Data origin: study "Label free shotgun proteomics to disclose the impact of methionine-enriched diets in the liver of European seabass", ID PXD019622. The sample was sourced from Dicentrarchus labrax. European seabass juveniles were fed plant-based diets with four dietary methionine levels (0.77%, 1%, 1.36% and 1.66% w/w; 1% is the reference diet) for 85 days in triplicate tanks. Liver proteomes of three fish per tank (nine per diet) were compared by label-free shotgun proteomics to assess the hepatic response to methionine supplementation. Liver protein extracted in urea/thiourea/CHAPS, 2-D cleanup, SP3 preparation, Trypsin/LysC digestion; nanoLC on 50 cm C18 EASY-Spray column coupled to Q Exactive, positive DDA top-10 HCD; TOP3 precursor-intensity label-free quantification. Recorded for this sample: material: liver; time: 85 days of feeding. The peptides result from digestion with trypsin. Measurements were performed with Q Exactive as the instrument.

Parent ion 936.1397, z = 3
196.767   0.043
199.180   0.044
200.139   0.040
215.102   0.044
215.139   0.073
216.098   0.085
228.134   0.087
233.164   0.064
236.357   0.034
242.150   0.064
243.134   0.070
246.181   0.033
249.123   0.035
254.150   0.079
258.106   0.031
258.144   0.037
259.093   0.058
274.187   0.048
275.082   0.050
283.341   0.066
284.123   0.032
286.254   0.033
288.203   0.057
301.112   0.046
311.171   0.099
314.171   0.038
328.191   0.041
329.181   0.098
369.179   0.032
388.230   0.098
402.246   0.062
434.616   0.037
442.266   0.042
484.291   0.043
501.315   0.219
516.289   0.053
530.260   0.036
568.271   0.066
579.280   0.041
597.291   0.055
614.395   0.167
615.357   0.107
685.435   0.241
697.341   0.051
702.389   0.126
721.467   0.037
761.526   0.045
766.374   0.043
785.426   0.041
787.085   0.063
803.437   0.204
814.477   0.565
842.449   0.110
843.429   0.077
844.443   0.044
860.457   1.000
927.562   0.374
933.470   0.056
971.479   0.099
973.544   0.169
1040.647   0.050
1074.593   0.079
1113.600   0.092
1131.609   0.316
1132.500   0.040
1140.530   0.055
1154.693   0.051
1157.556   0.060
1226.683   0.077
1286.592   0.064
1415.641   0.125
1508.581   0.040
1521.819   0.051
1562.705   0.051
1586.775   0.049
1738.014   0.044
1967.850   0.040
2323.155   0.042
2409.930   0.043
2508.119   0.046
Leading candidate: LGSENLTQQWEEFLGTIGTSVQNVR
Est. probability: 99%
Modified residues: none | Chemical formula: C122H192N34O42 | Calculated mass: 2805.3933 Da | Precursor error: +1.4 ppm | Bonds covered: 17 of 24 | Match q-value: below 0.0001 | Observed mass: 2805.397 Da
What each peak is: 200.139 (int NL-CO) | 215.139 (int LT) | 228.134 (int NL) | 258.144 (b3) | 259.093 (int EE) | 274.187 (y2) | 311.171 (int NLT-H2O) | 329.181 (int NLT) | 369.179 (b4-H2O) | 388.230 (y3) | 516.289 (y4) | 597.291 (b6-NH3) | 615.357 (y5) | 702.389 (y6) | 785.426 (y7-H2O) | 803.437 (y7) | 842.449 (y8-H2O) | 843.429 (b8) | 860.457 (y8) | 971.479 (b9) | 973.544 (y9) | 1074.593 (y10) | 1113.600 (y11-H2O) | 1131.609 (y11) | 1140.530 (b10-NH3) | 1157.556 (b10) | 1226.683 (y12-H2O) | 1286.592 (b11) | 1415.641 (b12) | 1562.705 (b13)